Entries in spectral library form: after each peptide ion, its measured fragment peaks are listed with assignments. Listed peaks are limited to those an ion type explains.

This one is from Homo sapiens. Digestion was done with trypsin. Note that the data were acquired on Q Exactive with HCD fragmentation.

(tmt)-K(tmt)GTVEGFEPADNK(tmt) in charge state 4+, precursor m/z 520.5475
120.081: 30.4 (immonium F)
141.102: 12.6 (internal PA-CO)
169.097: 3.9 (internal PA)
230.170: 29.5 (cleaved tag)
284.125: 11.4 (internal PAD)
373.252: 14.3 (b3^2+)
376.276: 17.8 (y1)
387.221: 11.4 (y5^2+)
422.787: 10.4 (b4^2+)
487.308: 38.4 (b5^2+)
490.319: 34.3 (y2)
506.812: 4.1 (b6-H2O^2+)
515.819: 100.0 (b6^2+)
588.318: 3.0 (y3-NH3)
589.354: 44.4 (b7^2+)
605.346: 40.1 (y3)
644.869: 3.6 (b8-H2O^2+)
653.874: 39.7 (b8^2+)
676.384: 27.7 (y4)
773.436: 15.3 (y5)
1030.630: 5.3 (b6)
ID confidence: confident

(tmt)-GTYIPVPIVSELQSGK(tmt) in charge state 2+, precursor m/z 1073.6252
169.133: 1.7 (internal PV-CO)
183.149: 5.9 (internal IP-CO)
197.128: 3.4 (internal PV)
211.144: 9.1 (internal IP)
230.170: 25.6 (cleaved tag)
287.191: 7.3 (b1)
310.212: 6.8 (internal IPV)
360.244: 6.2 (a2)
370.228: 1.3 (b2-H2O)
376.276: 8.0 (y1)
388.239: 22.3 (b2)
397.245: 1.7 (internal PIVS)
407.265: 4.4 (internal IPVP)
433.296: 14.9 (y2)
520.329: 22.4 (y3)
523.307: 33.3 (a3)
526.286: 5.4 (internal PIVSE)
533.292: 4.4 (b3-H2O)
551.302: 100.0 (b3)
631.362: 4.2 (y4-NH3)
636.391: 41.5 (a4)
639.370: 1.9 (internal PIVSEL)
648.387: 14.5 (y4)
664.386: 96.7 (b4)
761.466: 13.7 (y5)
832.510: 7.3 (a6)
860.507: 27.5 (b6)
890.514: 5.9 (y6)
977.545: 22.2 (y7)
1070.644: 2.1 (b8)
1076.615: 11.8 (y8)
1169.713: 4.4 (b9)
1268.741: 1.7 (y10-H2O)
1286.749: 55.8 (y10)
1465.857: 1.4 (y12-NH3)
1482.872: 56.2 (y12)
1595.950: 5.7 (y13)
ID confidence: confident

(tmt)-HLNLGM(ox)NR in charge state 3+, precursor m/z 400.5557
158.092: 6.8 (y1-NH3)
175.119: 19.9 (y1)
184.118: 13.5 (b1^2+)
200.139: 2.2 (internal LN-CO)
228.135: 3.7 (internal LN)
230.170: 54.4 (cleaved tag)
240.660: 3.1 (b2^2+)
272.135: 7.6 (y2-NH3)
289.162: 10.5 (y2)
297.682: 19.8 (b3^2+)
339.234: 28.1 (a1)
367.229: 100.0 (b1)
372.200: 10.9 (y3-CH4SO)
429.220: 53.6 (y4-CH4SO)
436.198: 3.9 (y3)
452.318: 3.8 (a2)
480.313: 19.5 (b2)
493.219: 14.7 (y4)
542.305: 18.8 (y5-CH4SO)
566.361: 1.7 (a3)
594.356: 15.8 (b3)
606.305: 2.0 (y5)
656.350: 9.8 (y6-CH4SO)
720.343: 1.4 (y6)
ID confidence: confident

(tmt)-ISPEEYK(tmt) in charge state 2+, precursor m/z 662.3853
136.076: 4.5 (immonium Y)
230.170: 100.0 (cleaved tag)
296.124: 10.6 (internal SPE-H2O)
314.135: 8.0 (internal SPE)
315.259: 19.5 (a1)
343.254: 23.9 (b1)
376.275: 33.0 (y1)
402.290: 5.3 (a2)
430.286: 23.9 (b2)
539.339: 16.0 (y2)
656.381: 5.1 (b4)
668.381: 8.6 (y3)
757.429: 3.8 (a5)
785.422: 7.3 (b5)
894.477: 25.3 (y5)
981.508: 23.2 (y6)
ID confidence: probable

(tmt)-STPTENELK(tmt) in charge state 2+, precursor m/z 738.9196
230.170: 100.0 (cleaved tag)
289.207: 14.0 (a1)
317.202: 46.5 (b1)
376.276: 55.4 (y1)
390.255: 27.4 (a2)
400.240: 7.2 (b2-H2O)
418.250: 48.9 (b2)
442.192: 2.1 (internal PTEN)
489.360: 32.9 (y2)
530.299: 2.0 (y7^2+)
571.237: 2.4 (internal PTENE)
588.355: 4.9 (a4)
600.390: 4.2 (y3-H2O)
616.349: 6.8 (b4)
618.402: 13.4 (y3)
715.422: 2.1 (y4-NH3)
729.914: 10.1 (prec-H2O^2+)
732.446: 21.2 (y4)
745.392: 17.3 (b5)
843.479: 3.8 (y5-H2O)
859.433: 11.4 (b6)
861.493: 8.1 (y5)
960.485: 8.7 (a7)
962.535: 7.0 (y6)
988.479: 24.4 (b7)
1041.581: 4.0 (y7-H2O)
1042.566: 6.1 (y7-NH3)
1059.589: 48.9 (y7)
1101.564: 8.0 (b8)
1160.639: 11.3 (y8)
ID confidence: confident

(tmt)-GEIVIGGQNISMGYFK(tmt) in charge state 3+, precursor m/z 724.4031
120.081: 6.1 (immonium F)
136.076: 12.5 (immonium Y)
171.113: 3.9 (internal IG)
186.087: 6.2 (internal GQ)
200.140: 5.5 (internal NI-CO)
228.134: 5.9 (internal NI)
230.170: 31.5 (cleaved tag)
243.109: 12.7 (internal QN)
276.101: 2.7 (internal SMG)
287.192: 2.6 (b1)
300.131: 2.8 (internal GQN)
356.192: 4.2 (internal QNI)
357.152: 5.4 (internal GGQN)
376.276: 48.7 (y1)
388.239: 4.6 (a2)
416.234: 24.0 (b2)
501.324: 11.2 (a3)
523.344: 46.2 (y2)
529.318: 47.3 (b3)
600.392: 9.1 (a4)
628.387: 100.0 (b4)
686.407: 15.6 (y3)
713.475: 4.5 (a5)
741.471: 59.5 (b5)
743.429: 44.6 (y4)
798.493: 20.7 (b6)
855.514: 18.1 (b7)
874.470: 15.9 (y5)
955.578: 3.8 (a8)
961.502: 37.9 (y6)
983.572: 15.5 (b8)
1074.588: 2.8 (y7)
1097.615: 18.4 (b9)
ID confidence: confident